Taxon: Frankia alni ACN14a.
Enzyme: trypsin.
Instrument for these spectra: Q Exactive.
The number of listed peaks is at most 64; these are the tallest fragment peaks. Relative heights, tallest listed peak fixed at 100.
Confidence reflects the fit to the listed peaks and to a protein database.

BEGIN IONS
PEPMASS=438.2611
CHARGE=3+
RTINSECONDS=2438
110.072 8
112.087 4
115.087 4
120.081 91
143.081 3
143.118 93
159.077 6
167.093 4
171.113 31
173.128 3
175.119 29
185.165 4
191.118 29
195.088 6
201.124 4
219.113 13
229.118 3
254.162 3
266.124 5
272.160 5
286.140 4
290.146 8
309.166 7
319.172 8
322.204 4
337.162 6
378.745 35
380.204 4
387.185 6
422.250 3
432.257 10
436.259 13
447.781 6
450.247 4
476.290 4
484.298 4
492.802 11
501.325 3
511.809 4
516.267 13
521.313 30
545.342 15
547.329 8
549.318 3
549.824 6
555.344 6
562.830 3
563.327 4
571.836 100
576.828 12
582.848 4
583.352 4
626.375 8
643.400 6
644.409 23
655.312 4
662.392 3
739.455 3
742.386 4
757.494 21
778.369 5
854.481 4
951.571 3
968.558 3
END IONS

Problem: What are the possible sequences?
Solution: AVTGLDLAAAVRR [very high]

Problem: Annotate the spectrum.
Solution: 112.087 [imm. R-17], 115.087 [AA-28 internal], 143.081 [AA internal], 143.118 [a2], 159.077 [TG internal], 171.113 [b2], 173.128 [VT-28 internal], 175.119 [y1], 201.124 [VT internal], 229.118 [LD internal], 272.160 [b3], 286.140 [GLD internal], 322.204 [y6^2], 378.745 [y7^2], 387.185 [TGLD internal], 432.257 [p-18^3], 436.259 [y8^2], 484.298 [y4-17], 492.802 [y9^2], 501.325 [y4], 521.313 [y10^2], 562.830 [y11-18^2], 563.327 [y11-17^2], 571.836 [y11^2], 626.375 [y6-17], 643.400 [y6], 739.455 [y7-17], 854.481 [y8-17]
Looks chimeric with: FAAAGHLVLIGSR, 3+, precursor 437.92. Ions: 219.113 [b2], 319.172 [y3], 545.342 [y5], 644.409 [y6], 757.494 [y7], 951.571 [y9]